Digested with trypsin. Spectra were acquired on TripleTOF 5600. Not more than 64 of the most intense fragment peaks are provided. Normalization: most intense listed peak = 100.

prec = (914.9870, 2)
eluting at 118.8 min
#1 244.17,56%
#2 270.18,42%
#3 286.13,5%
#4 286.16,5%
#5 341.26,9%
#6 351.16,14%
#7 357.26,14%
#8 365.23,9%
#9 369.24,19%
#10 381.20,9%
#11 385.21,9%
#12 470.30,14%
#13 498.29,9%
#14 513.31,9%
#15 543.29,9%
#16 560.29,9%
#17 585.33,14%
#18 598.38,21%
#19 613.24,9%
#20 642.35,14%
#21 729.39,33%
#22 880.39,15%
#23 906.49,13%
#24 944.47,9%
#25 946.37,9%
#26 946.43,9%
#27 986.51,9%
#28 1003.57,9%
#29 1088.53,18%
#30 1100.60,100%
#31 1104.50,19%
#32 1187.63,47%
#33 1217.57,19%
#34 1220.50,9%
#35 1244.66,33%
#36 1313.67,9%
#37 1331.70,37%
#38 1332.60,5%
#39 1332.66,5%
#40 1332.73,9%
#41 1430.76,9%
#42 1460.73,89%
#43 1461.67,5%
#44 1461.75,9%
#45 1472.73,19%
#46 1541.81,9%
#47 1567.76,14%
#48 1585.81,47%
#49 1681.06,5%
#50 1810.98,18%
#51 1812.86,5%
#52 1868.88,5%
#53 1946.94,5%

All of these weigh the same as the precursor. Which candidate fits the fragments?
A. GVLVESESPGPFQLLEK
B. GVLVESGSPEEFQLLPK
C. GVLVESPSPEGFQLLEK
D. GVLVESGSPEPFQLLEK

Candidate B: GVLVESGSPEEFQLLPK.

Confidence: confident, 99%
Fragment annotation: 244.17 [y2] | 598.38 [y5] | 1100.60 [y9] | 1187.63 [y10] | 1244.66 [y11] | 1331.70 [y12] | 1460.73 [y13] | 270.18 [b3] | 369.24 [b4] | 498.29 [b5] | 585.33 [b6] | 642.35 [b7] | 729.39 [b8] | 1472.73 [b14] | 1585.81 [b15] | 986.51 [y8-17] | 1313.67 [y12-18] | 1541.81 [y14-18] | 906.49 [prec-17^2+]